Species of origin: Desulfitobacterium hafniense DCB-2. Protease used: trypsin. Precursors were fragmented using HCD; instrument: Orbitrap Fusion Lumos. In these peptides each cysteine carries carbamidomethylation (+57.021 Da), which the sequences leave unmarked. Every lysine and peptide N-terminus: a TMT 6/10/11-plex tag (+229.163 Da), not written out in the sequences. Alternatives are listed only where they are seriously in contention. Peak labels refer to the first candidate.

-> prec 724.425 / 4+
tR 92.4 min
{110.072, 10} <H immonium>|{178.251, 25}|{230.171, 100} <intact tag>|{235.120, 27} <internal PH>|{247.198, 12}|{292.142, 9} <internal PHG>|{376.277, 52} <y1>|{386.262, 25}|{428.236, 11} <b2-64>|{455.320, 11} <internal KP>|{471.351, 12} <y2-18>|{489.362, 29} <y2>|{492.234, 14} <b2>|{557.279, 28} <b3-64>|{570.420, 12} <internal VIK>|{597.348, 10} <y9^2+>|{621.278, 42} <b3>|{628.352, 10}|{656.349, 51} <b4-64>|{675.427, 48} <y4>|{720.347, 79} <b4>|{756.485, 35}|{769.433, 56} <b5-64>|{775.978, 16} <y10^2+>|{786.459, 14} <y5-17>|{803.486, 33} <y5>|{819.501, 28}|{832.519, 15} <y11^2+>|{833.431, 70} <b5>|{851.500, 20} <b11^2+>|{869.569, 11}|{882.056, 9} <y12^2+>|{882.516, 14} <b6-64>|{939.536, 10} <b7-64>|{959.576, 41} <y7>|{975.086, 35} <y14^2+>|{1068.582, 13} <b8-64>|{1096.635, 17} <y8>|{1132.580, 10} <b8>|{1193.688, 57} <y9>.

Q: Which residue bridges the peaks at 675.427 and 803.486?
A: The gap equals 128.059 and corresponds to glutamine (Q), which has a residue mass of 128.059.

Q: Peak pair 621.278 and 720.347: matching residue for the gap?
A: They sit 99.069 apart, and that matches valine (V) (residue mass 99.068).

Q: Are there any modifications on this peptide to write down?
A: Yes. Reportable: oxidation on M1.

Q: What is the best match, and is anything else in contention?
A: M[Oxidation]DEVLIGEVIKPHGVQGEIK [firm]

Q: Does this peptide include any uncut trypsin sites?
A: No missed cleavages.

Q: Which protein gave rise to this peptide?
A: Ribosome maturation factor RimM (rimM, Q24UA8), residues 1 to 20.

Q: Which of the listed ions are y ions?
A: y1, y2, y4, y5, y7, y8, y9, y10, y11, y12 and y14.

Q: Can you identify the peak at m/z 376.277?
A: Ion y1 is the peak at m/z 376.277: the last residue (K), charge 1+.